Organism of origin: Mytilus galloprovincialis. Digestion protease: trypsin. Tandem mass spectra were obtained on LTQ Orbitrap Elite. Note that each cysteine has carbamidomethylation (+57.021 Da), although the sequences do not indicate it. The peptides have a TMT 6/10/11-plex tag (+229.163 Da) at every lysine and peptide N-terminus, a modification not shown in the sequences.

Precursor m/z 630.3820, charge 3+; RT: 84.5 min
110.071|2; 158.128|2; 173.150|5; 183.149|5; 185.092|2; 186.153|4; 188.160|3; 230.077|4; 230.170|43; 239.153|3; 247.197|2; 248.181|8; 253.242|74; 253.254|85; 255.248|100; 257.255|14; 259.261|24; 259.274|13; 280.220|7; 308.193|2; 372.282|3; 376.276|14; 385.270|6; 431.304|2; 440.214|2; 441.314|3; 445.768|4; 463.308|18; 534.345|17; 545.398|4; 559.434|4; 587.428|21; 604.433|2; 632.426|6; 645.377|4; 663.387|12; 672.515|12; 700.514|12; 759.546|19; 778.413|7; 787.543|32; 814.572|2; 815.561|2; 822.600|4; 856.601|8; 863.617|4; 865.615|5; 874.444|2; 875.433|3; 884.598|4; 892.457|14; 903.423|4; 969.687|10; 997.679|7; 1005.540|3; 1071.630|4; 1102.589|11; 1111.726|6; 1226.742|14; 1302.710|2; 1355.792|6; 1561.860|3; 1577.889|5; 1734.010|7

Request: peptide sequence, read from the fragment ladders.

For the precursor at m/z 630.3820 in charge state 3+, the neutral mass is 1888.124 Da.

The y series goes from the C-terminus, and its starting value is water plus a proton (19.018):
y1 376.276: +357.258 = K(+229.16)
y2 463.308: +87.032 = S
y3 534.345: +71.037 = A
y4 663.387: +129.042 = E
y5 778.413: +115.026 = D
y6 892.457: +114.044 = N
y7 1005.540: +113.083 = L/I
y8 1102.589: +97.049 = P
y10 1302.710: +200.121 = possibly L/I + S, or T + V (order not shown)
Step from the final y ion to the whole peptide (MH+): 586.42 = K(+229.16) with the terminal +229.16

b series, read from the N-terminus, starting from a proton (1.007):
b1 587.428: +586.421 = K(+229.16) with the terminal +229.16
b2 700.514: +113.086 = L/I
b3 787.543: +87.029 = S
b4 884.598: +97.055 = P
b5 997.679: +113.081 = L/I
b6 1111.726: +114.047 = N
b7 1226.742: +115.016 = D
b8 1355.792: +129.050 = E
Difference between MH+ less water and the last b ion: 515.33 = a stretch that the mass alone does not identify

This spectrum was matched to KLSPINDEASK, which has a computed mass of 1888.124 Da. The mass differences alone cannot distinguish L from I.

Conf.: 99%
Explained peaks: 376.276 (y1), 463.308 (y2), 534.345 (y3), 663.387 (y4), 778.413 (y5), 892.457 (y6), 1005.540 (y7), 1102.589 (y8), 1302.710 (y10), 587.428 (b1), 700.514 (b2), 787.543 (b3), 884.598 (b4), 997.679 (b5), 1111.726 (b6), 1226.742 (b7), 1355.792 (b8), 645.377 (y4-H2O), 874.444 (y6-H2O), 875.433 (y6-NH3), 385.270 (b3-H2O++), 559.434 (a1), 672.515 (a2), 759.546 (a3), 856.601 (a4), 969.687 (a5), 440.214 (int. PIND), 230.170 (tag ion)